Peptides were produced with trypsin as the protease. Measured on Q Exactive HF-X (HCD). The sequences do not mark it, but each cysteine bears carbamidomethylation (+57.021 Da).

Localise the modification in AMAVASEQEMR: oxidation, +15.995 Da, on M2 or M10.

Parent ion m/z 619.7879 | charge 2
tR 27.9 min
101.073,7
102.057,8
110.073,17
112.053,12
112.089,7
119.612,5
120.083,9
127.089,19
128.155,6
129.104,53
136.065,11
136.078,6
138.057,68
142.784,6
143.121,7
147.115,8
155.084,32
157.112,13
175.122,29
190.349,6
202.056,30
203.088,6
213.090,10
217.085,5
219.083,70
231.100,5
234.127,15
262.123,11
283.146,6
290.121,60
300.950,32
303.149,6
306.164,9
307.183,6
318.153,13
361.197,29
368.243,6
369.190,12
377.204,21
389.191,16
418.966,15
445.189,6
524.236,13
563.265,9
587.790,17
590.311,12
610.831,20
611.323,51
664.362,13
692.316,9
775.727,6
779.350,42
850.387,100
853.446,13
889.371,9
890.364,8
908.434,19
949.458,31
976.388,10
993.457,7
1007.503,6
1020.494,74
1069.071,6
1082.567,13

The modification resides on M2; written in full, AM[Oxidation]AVASEQEMR. Looking at b2 at 219.083, y7 at 850.387 and y9 at 1020.494, the match is with M2, not with M10.

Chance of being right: 0.99
Peaks accounted for: y7 = 850.387, y9 = 1020.494, b2 = 219.083, b3 = 290.121, y6 = 779.350, b2-64 = 155.084, y8 = 949.458, a4 = 361.197, y1 = 175.122, precursor-64^2 = 587.790, b4 = 389.191, int(M[Oxidation]AV) = 318.153, y1-18 = 157.112, a3 = 262.123, y2 = 306.164, y5 = 692.316, y4 = 563.265, E immonium = 102.057, Q immonium = 101.073, R-17 immonium = 112.089